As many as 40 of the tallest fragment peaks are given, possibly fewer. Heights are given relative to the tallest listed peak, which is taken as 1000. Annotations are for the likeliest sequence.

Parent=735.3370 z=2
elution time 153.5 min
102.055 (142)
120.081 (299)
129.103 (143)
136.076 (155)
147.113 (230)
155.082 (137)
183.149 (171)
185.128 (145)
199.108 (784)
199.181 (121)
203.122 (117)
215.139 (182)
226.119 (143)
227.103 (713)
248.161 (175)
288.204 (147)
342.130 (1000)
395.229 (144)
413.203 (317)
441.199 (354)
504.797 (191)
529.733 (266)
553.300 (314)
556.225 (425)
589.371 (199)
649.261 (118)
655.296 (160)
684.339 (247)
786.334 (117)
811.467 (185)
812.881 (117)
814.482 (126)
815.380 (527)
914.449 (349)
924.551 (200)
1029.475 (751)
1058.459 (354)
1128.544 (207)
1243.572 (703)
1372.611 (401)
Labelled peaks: y1 +K at 147.113 | y2 +T at 248.161 | y3 +F at 395.229 | y5 +GT at 553.300 | y6 +M at 684.339 | y7 +M at 815.380 | y8 +V at 914.449 | y9 +D at 1029.475 | y10 +V at 1128.544 | y11 +D at 1243.572 | y12 +E at 1372.611 | b2 +PE at 227.103 | b3 +D at 342.130 | b4 +V at 441.199 | b5 +D at 556.225 | b6 +V at 655.296 | b7 +M at 786.334 | y1-H2O at 129.103 | a2 at 199.108 | a4 at 413.203 | imm(E) at 102.055 | imm(F) at 120.081
Peptide candidates:
- PEDVDVMMGTFTK (0.99)
Mods: none; Elemental formula: C63H100N14O22S2; Theoretical neutral mass: 1468.6578 Da; Precursor error: +1.1 ppm; Bonds covered: 11 of 12; Taxon: Homo sapiens; Precursor neutral mass: 1468.659 Da; Order taken from the database: G9-T10

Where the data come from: Biological source: Homo sapiens. Conditions of this sample: material: cells; strain: 143B.TK- and its rho0 derivative (mixed); method: SILAC labelling, Q Exactive; silac mix: rho0 cells versus parental 143B.TK- cells. The peptide ions were fragmented by HCD.